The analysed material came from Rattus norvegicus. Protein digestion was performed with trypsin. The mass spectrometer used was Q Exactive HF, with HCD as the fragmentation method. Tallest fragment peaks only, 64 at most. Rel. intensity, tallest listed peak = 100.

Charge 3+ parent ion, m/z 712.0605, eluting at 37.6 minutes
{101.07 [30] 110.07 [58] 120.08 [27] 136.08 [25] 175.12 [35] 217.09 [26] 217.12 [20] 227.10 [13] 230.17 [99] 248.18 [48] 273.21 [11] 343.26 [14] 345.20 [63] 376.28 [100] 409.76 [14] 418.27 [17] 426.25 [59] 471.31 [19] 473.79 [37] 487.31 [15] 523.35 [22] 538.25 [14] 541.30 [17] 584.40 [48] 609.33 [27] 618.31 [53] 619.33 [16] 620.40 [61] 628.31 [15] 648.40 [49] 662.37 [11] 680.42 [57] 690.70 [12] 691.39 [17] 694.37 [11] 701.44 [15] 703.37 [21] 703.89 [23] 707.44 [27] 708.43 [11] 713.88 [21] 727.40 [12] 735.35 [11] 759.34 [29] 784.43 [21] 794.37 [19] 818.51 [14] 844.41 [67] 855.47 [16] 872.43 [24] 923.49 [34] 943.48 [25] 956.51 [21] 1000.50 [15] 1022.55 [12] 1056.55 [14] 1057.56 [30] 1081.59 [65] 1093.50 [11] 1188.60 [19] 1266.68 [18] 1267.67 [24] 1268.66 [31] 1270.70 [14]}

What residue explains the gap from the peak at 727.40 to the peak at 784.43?
The separation is 57.03, consistent with glycine (G) at residue mass 57.02.

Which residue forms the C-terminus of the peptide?
Arginine (R)

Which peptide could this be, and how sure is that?
[TMT6plex]-QILPHQMTTAGPVLGEGR
P(correct): 99%

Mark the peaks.
230.17 = tag ion, 110.07 = immonium H, 584.40 = b_3, 473.79 = b_6(2+), 175.12 = y_1, 1057.56 = y_11, 101.07 = immonium Q, 956.51 = y_10, 784.43 = y_8, 1188.60 = y_12, 471.31 = b_2, 855.47 = y_9, 409.76 = b_5(2+), 818.51 = b_5, 727.40 = y_7

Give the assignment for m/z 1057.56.
At m/z 1057.56 the ion is y_11, which denotes the last 11 residues (TTAGPVLGEGR), charge 1+.

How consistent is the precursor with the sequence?
Error +1.4 ppm vs. calculated m/z 712.0595.